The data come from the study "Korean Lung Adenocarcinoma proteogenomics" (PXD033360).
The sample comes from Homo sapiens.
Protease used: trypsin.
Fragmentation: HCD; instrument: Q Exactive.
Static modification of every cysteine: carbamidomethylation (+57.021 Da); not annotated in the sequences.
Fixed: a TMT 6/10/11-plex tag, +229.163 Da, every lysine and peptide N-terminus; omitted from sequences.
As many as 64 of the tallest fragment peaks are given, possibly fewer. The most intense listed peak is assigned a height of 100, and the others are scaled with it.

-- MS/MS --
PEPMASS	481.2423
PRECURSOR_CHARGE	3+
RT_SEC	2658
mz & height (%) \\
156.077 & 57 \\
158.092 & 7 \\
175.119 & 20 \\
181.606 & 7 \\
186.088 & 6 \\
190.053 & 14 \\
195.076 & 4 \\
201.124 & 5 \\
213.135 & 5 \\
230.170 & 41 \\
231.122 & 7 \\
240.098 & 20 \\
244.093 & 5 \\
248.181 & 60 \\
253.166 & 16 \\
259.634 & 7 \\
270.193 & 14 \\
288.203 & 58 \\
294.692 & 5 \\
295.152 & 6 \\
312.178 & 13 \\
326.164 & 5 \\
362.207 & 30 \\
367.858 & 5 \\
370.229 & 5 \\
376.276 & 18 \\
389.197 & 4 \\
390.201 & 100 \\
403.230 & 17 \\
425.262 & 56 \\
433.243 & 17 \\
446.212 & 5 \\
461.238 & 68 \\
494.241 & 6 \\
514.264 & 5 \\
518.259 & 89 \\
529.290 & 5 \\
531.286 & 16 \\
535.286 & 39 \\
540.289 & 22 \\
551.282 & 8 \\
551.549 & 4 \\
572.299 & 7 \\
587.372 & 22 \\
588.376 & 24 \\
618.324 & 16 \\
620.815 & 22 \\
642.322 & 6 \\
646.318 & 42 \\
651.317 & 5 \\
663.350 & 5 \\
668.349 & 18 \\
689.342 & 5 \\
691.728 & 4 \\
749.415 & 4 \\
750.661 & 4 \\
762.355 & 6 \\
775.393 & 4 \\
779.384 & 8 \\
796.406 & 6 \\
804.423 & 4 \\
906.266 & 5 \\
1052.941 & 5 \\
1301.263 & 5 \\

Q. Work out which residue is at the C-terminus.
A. H (histidine).

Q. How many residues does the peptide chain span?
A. It has 10 residues.

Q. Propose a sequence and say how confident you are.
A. CAGQQQDIRH [99%]

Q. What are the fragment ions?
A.
m/z 156.077: y_1
m/z 158.092: internal-GQ-CO
m/z 186.088: internal-GQ
m/z 213.135: y_3^2
m/z 230.170: whole tag
m/z 244.093: internal-QD
m/z 270.193: internal-IR
m/z 295.152: y_2-NH3
m/z 312.178: y_2
m/z 326.164: y_5-NH3^2
m/z 362.207: a_1
m/z 390.201: b_1
m/z 425.262: y_3
m/z 433.243: a_2
m/z 461.238: b_2
m/z 518.259: b_3
m/z 540.289: y_4
m/z 618.324: a_4
m/z 646.318: b_4
m/z 651.317: y_5-NH3
m/z 668.349: y_5
m/z 779.384: y_6-NH3
m/z 796.406: y_6

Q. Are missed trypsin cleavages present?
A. Total missed: 1 (after R9).

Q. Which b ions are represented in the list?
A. b1, b2, b3 and b4.

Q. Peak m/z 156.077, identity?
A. mz=156.077; ion=y_1; description=the last residue (H), charge 1+

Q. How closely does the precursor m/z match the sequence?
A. theoretical_mz=481.2438; error=-3.1 ppm.